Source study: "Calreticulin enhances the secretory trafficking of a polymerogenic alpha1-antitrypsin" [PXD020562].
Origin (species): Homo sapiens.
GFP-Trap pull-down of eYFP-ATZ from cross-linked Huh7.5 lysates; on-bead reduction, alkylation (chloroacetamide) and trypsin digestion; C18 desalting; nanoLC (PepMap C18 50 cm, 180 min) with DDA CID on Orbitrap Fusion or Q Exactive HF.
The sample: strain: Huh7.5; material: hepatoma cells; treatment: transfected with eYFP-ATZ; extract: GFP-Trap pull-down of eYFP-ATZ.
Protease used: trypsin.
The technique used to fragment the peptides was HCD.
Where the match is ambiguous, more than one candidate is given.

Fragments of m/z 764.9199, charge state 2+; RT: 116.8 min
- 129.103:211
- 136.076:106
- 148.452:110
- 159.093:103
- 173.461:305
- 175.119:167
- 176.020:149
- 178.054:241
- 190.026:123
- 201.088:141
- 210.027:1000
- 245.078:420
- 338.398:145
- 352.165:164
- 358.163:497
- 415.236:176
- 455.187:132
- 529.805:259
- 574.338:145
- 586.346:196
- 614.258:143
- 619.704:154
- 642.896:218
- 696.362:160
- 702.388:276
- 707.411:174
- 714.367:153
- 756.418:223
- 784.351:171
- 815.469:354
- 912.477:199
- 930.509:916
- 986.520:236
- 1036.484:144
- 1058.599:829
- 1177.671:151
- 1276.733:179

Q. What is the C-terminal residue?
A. It is arginine (R).

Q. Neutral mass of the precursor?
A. It is 1527.825 Da, since (m/z − 1.00728) × 2 gives that value.

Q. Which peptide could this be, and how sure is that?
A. DELLKDLQQSIAR
ID confidence: 99%

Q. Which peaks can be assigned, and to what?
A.
| m/z | ion |
|---|---|
| 175.119 | y1 |
| 574.338 | y5 |
| 702.388 | y6 |
| 815.469 | y7 |
| 930.509 | y8 |
| 1058.599 | y9 |
| 529.805 | y9^2 |
| 586.346 | y10^2 |
| 642.896 | y11^2 |
| 707.411 | y12^2 |
| 245.078 | b2 |
| 358.163 | b3 |
| 714.367 | b6 |
| 696.362 | b6-H2O |
| 756.418 | prec-NH3^2 |

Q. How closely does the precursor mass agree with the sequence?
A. We calculate m/z 764.9201, so the error is -0.3 ppm.